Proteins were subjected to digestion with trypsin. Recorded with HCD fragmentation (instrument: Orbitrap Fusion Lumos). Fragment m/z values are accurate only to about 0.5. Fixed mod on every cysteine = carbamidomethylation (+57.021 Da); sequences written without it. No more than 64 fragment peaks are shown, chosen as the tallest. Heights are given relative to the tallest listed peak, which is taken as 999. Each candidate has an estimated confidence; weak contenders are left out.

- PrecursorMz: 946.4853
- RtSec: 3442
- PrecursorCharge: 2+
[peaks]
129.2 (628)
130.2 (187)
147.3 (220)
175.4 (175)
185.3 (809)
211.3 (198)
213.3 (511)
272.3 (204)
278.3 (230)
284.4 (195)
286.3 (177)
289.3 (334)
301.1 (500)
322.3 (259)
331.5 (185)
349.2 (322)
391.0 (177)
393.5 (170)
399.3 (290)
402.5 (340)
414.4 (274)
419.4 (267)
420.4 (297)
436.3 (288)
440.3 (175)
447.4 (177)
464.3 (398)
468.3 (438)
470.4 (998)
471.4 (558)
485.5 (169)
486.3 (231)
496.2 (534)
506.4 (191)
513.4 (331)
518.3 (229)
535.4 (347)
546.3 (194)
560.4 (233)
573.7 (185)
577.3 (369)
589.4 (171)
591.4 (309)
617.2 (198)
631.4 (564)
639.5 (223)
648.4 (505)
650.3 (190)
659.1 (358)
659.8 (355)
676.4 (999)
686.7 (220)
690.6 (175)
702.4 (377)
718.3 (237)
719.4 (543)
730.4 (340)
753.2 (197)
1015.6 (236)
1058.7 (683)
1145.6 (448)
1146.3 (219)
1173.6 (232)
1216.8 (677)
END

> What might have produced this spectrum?
LVADNYASPELGAK[+43.0058]MAAK
Reliability: probable, 90%

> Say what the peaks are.
129.2 is y1-H2O, 147.3 is y1, 185.3 is a2, 213.3 is b2, 272.3 is y3-NH3, 284.4 is b3, 289.3 is y3, 399.3 is b4, 420.4 is y4, 485.5 is a5, 513.4 is b5, 573.7 is y11 2+, 591.4 is y5, 676.4 is b6, 690.6 is y13 2+, 719.4 is y7, 730.4 is b7-NH3, 1058.7 is y10, 1145.6 is y11, 1173.6 is b11, 1216.8 is y12

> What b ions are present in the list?
b2, b3, b4, b5, b6 and b11.

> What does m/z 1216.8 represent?
The signal at m/z 1216.8 corresponds to y12, namely the last 12 residues (ASPELGAKMAAK), charge 1+.

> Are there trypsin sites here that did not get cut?
None.